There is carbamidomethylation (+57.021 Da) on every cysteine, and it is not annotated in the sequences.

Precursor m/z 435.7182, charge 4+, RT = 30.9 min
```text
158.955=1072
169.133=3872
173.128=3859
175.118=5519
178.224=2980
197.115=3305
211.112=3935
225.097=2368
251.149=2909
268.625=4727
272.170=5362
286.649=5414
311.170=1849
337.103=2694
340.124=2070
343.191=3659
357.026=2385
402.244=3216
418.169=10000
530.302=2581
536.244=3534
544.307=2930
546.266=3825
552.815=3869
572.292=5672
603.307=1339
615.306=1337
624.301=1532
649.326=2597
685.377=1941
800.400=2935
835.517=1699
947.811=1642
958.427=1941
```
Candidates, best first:
#1 PVSHDLYQDLHYPR	very high
Monoisotopic mass: 1738.8427 Da
Precursor error: +0.6 ppm
Bonds covered: 8 of 13
Measured neutral mass: 1738.844 Da
Residues whose order the peaks leave open: P1-H4, Y7-Q8, H11-Y12
Interpreted peaks: 169.133 -> a2, 175.118 -> y1, 211.112 -> b4(2+), 225.097 -> internal SH, 251.149 -> internal LH, 268.625 -> b5(2+), 272.170 -> y2, 286.649 -> y4(2+), 340.124 -> internal SHD, 343.191 -> y5(2+), 536.244 -> b5, 546.266 -> y8(2+), 572.292 -> y4, 649.326 -> b6, 685.377 -> y5, 800.400 -> y6

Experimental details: Proteins were cut into peptides with trypsin. The measurements used Orbitrap Fusion Lumos as the mass spectrometer and HCD for fragmentation.